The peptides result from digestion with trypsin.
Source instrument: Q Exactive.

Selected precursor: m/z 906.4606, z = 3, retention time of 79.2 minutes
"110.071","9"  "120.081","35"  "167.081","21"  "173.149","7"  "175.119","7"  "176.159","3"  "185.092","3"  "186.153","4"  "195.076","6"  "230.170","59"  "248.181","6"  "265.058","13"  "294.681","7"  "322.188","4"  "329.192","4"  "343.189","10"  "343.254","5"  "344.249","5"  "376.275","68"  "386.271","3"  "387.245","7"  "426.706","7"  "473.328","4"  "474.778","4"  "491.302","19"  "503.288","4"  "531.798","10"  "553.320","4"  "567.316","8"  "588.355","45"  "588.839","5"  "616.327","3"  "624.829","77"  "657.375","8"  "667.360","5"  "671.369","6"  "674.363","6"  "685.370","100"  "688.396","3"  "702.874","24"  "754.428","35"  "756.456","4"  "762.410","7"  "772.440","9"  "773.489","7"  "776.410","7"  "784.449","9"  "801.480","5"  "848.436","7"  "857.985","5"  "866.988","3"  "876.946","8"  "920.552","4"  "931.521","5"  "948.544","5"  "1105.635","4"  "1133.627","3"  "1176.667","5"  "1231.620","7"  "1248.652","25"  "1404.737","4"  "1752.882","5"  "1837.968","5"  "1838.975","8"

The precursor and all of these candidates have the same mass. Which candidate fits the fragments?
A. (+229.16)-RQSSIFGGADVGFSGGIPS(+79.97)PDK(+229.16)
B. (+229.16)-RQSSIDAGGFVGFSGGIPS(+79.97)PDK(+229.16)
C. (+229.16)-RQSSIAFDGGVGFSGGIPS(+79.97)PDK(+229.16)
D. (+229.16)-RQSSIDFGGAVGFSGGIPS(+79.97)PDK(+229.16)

Answer: A
Series b and y, matched ions: 23 for A, 17 for B, 17 for C and 17 for D.

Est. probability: 0.99
Marked peaks:
120.08 → imm. F
230.17 → tag ion
265.06 → internal PS(+79.97)
294.68 → y(3)++
329.19 → y(4)-H3PO4++
376.28 → y(1)
386.27 → b(1)
426.71 → y(5)++
474.78 → b(6)++
491.30 → y(2)
503.29 → b(7)++
531.80 → b(8)++
567.32 → b(9)++
588.36 → y(3)
624.83 → b(10)++
657.38 → y(4)-H3PO4
671.37 → b(4)-NH3
674.36 → b(11)++
688.40 → b(4)
702.87 → b(12)++
754.43 → y(5)-H3PO4
776.41 → b(13)++
784.45 → b(5)-NH3
801.48 → b(5)
848.44 → b(15)++
876.95 → b(16)++
920.55 → a(6)
931.52 → b(6)-NH3
948.54 → b(6)
1105.64 → a(9)
1133.63 → b(9)
1231.62 → b(10)-NH3
1248.65 → b(10)
1404.74 → b(12)
1752.88 → b(16)